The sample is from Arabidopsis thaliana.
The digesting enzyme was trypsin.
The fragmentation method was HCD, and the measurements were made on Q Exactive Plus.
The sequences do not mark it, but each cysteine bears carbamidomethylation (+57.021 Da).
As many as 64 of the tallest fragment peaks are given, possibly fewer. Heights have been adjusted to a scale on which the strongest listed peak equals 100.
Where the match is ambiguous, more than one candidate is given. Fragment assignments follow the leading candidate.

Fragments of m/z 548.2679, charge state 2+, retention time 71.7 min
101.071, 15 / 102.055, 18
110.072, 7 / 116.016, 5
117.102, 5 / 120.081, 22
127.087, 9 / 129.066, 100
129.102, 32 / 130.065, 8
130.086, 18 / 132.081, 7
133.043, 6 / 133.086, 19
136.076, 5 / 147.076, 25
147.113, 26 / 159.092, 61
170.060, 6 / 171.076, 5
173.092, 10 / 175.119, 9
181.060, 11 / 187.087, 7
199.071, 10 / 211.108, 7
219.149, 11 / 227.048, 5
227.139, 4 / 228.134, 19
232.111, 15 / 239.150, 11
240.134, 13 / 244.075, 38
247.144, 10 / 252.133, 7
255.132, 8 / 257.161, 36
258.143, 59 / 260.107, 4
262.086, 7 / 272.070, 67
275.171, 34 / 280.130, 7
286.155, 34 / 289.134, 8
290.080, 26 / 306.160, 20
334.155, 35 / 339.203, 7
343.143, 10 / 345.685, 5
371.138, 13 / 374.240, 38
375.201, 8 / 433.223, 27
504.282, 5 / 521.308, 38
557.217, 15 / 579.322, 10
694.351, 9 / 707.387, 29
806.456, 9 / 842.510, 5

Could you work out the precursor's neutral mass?
1094.521 Da, from (m/z − 1.00728) × 2.

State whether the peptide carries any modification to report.
Negative.

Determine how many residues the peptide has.
The peptide has 8 residues.

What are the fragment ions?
{"y1+": 147.11, "y2+": 275.17, "y3+": 374.24, "y4+": 521.31, "y5+": 707.39, "y6+": 806.46, "b2+": 290.08, "y1-H2O+": 129.10, "y1-NH3+": 130.09, "y2-H2O+": 257.16, "y2-NH3+": 258.14, "y4-NH3+": 504.28, "y5-NH3++": 345.69, "b2-H2O+": 272.07, "b3-H2O+": 371.14, "b4-H2O+": 557.22, "a1+": 102.06, "a2+": 262.09, "FV-CO internal": 219.15, "VQ internal": 228.13, "CV-CO internal": 232.11, "FV internal": 247.14, "CV internal": 260.11, "VW internal": 286.16, "WF-CO internal": 306.16, "WF internal": 334.16, "FVQ internal": 375.20, "VWF internal": 433.22, "immonium Q": 101.07, "immonium F": 120.08, "immonium C(cam)": 133.04, "immonium W": 159.09}

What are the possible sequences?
{"ECVWFVQK": "99%"}

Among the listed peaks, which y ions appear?
y1, y2, y3, y4, y5 and y6.